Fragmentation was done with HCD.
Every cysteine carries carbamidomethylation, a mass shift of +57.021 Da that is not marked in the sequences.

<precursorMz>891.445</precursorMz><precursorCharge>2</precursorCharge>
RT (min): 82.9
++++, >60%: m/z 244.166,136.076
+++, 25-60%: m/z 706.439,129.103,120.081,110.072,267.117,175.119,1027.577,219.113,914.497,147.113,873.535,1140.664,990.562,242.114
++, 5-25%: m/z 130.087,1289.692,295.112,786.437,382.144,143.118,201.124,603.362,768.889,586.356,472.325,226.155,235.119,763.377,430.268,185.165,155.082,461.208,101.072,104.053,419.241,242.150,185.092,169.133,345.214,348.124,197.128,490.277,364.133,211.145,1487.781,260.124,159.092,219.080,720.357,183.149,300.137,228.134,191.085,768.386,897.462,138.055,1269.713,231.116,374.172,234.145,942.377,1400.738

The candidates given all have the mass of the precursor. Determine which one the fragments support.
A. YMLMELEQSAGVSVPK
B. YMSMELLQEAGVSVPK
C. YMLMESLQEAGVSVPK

B; YMSMELLQEAGVSVPK. Matched b and y fragment ions: 6 for A, 13 for B and 9 for C.

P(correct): 99%
Assigned peaks: 147.11 -> y1; 244.17 -> y2; 430.27 -> y4; 586.36 -> y6; 786.44 -> y8; 914.50 -> y9; 1027.58 -> y10; 1140.66 -> y11; 1269.71 -> y12; 1400.74 -> y13; 1487.78 -> y14; 295.11 -> b2; 382.14 -> b3; 129.10 -> y1-H2O; 130.09 -> y1-NH3; 226.16 -> y2-H2O; 897.46 -> y9-NH3; 364.13 -> b3-H2O; 267.12 -> a2; 228.13 -> int AGV; 348.12 -> int SME; 374.17 -> int MEL; 461.21 -> int SMEL; 101.07 -> immonium Q; 104.05 -> immonium M; 136.08 -> immonium Y